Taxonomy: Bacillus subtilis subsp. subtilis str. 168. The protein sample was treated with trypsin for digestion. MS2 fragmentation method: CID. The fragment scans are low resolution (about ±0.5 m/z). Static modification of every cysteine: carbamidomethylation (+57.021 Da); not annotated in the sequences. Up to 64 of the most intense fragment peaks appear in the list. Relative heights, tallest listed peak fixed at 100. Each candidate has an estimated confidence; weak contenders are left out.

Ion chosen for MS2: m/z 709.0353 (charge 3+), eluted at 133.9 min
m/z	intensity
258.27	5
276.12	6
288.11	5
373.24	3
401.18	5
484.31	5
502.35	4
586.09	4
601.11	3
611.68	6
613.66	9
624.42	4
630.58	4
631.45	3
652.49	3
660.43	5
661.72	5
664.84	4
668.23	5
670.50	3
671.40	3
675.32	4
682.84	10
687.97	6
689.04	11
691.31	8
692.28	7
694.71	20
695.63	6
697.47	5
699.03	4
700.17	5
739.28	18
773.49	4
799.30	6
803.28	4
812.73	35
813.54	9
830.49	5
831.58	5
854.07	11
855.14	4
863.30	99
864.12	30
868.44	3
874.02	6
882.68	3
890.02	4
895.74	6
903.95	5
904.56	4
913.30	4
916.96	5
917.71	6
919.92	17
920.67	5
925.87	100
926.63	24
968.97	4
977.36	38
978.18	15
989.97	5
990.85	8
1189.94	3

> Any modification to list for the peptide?
Yes. Present: carbamylation on the N-terminus.

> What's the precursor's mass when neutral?
2124.084 Da, which is the difference m/z − 1.00728 multiplied by 3.

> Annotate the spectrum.
- 276.12: y2
- 660.43: y5
- 773.49: y6
- 739.28: y12^2+
- 812.73: y13^2+
- 863.30: y14^2+
- 919.92: y15^2+
- 613.66: y15^3+
- 977.36: y16^2+
- 288.11: b2
- 401.18: b3
- 502.35: b4
- 904.56: b8
- 925.87: b15^2+
- 989.97: b16^2+
- 854.07: y14-H2O^2+
- 694.71: y11-H2O^2+ or y11-NH3^2+

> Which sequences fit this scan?
[Carbamyl]-EDITFAALREYIIRDEK
Match confidence: 0.85
Other contenders: -

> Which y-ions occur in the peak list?
y2, y5, y6, y12, y13, y14, y15 and y16.